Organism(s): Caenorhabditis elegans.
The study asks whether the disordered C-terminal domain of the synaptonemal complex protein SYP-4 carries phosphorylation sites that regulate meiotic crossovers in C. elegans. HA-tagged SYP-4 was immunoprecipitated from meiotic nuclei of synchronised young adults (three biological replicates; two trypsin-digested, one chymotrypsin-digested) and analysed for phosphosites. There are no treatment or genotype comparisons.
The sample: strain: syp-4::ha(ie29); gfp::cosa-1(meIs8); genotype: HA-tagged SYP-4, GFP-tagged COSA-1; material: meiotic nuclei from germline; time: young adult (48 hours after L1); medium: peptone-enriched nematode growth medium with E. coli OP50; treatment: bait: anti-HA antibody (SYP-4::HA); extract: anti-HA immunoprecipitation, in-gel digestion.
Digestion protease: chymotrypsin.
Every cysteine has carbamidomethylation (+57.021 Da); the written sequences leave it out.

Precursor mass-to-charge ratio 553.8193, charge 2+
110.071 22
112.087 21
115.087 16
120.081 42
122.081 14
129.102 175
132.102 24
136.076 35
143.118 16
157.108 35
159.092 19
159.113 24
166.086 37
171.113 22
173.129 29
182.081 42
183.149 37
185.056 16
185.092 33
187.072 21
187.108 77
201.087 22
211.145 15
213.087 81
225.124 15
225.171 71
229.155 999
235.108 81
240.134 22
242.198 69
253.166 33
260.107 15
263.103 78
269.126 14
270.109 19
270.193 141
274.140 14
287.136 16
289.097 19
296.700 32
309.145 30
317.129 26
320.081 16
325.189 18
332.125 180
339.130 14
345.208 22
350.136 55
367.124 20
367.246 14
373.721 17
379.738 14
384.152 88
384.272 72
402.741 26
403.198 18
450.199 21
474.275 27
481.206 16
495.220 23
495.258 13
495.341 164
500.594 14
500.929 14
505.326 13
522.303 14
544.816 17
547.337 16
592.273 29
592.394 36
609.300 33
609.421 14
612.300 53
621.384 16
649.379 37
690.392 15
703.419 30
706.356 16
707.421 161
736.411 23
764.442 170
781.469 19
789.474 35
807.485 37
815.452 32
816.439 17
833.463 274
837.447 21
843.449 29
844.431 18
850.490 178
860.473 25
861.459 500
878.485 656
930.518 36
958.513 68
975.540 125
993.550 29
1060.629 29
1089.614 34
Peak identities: 112.087 imm. R-NH3; 132.102 y_1; 185.092 int(PD-CO); 211.145 y_2-H2O; 213.087 int(PD); 229.155 y_2; 242.198 a_2; 253.166 b_2-NH3; 269.126 int(GNP); 270.109 int(PDG); 270.193 b_2; 296.700 b_5++; 325.189 y_3-H2O; 345.208 b_6-H2O++; 367.246 b_3; 373.721 b_7-H2O++; 384.152 int(PDGN); 481.206 int(PDGNP); 495.258 int(PKPDG); 495.341 b_4; 544.816 prec-H2O++; 592.394 b_5; 609.300 int(PKPDGN); 612.300 y_6; 690.392 b_6-NH3; 707.421 b_6; 764.442 b_7; 837.447 y_8; 850.490 a_8; 860.473 b_8-H2O; 861.459 b_8-NH3; 878.485 b_8; 958.513 b_9-NH3; 975.540 b_9
Sequences that fit:
1. RIPKPDGNPL, 99%
Modified residues: none; Calculated mass: 1105.6244 Da; Error: -0.3 ppm; Bonds covered: 8 of 9; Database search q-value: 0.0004; From protein: Probable very-long-chain enoyl-CoA reductase art-1 (art-1, Q9N5Y2); Species: Caenorhabditis elegans; Measured neutral mass: 1105.624 Da